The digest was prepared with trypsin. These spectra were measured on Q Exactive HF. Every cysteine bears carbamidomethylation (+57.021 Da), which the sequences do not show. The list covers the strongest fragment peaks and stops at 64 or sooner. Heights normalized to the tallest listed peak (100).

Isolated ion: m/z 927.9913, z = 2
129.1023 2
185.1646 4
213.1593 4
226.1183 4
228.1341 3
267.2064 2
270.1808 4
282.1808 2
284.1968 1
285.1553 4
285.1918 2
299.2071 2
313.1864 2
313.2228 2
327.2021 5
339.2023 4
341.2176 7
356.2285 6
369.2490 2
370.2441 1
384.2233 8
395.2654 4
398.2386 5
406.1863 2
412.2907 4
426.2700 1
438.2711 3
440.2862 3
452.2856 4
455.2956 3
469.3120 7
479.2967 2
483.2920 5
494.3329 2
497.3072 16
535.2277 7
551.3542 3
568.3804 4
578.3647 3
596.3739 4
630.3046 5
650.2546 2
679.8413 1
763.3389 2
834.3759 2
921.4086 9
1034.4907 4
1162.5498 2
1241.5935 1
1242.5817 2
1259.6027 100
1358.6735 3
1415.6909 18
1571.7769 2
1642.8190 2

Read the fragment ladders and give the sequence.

With m/z 927.9913 and charge 2+, the precursor has a neutral mass of 1853.968 Da.

y series, reading in from the C-terminus, initial value water plus a proton (19.018):
y? 406.1863: +387.1685 = a gap (residues unknown)
y? 535.2277: +129.0414 = E
y? 650.2546: +115.0269 = D
y? 763.3389: +113.0843 = L/I
y? 834.3759: +71.0370 = A
y? 921.4086: +87.0327 = S
y? 1034.4907: +113.0821 = L/I
y? 1162.5498: +128.0591 = Q
y? 1259.6027: +97.0529 = P
y? 1358.6735: +99.0708 = V
y? 1415.6909: +57.0174 = G
y? 1571.7769: +156.0860 = a gap that may be R, or G + V (this step gives no order)
y? 1642.8190: +71.0421 = A
Gap between the last y ion and the whole peptide (MH+): 212.16 = a gap that may be L/I + V (this step gives no order)

Series: b; read from: N-terminus; start: a proton (1.007):
b2 213.1593: +212.1520 = a gap that may be L/I + V (this step gives no order)
b3 284.1968: +71.0375 = A
b4 341.2176: +57.0208 = G
b5 440.2862: +99.0686 = V
b6 497.3072: +57.0210 = G
b7 596.3739: +99.0667 = V

From these steps alone: <gap 212.1520>AGVGVPQLSALDE<gap 387.1685>. L stands for leucine or isoleucine, which have the same mass.

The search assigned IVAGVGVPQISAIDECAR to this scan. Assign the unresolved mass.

IV accounts for the 212.1520 gap (calc. 212.152).
C(cam)AR accounts for the 387.1685 gap (calc. 387.169).
Calculated mass 1853.967 Da; observed 1853.968 Da.

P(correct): 0.99
Marked peaks: 185.16 a2+ | 213.16 b2+ | 226.12 PQ internal | 228.13 VAG internal | 284.20 b3+ | 285.16 AGVG internal | 313.19 GVGV internal | 313.22 a4+ | 327.20 VAGV internal | 339.20 PQI internal | 341.22 b4+ | 406.19 y3+ | 412.29 a5+ | 438.27 VPQI internal | 440.29 b5+ | 469.31 a6+ | 479.30 b6-H2O+ | 497.31 b6+ | 535.23 y4+ | 568.38 a7+ | 578.36 b7-H2O+ | 596.37 b7+ | 630.30 y11++ | 650.25 y5+ | 679.84 y12++ | 763.34 y6+ | 834.38 y7+ | 921.41 y8+ | 1034.49 y9+ | 1162.55 y10+ | 1241.59 y11-H2O+ | 1242.58 y11-NH3+ | 1259.60 y11+ | 1358.67 y12+ | 1415.69 y13+ | 1571.78 y15+ | 1642.82 y16+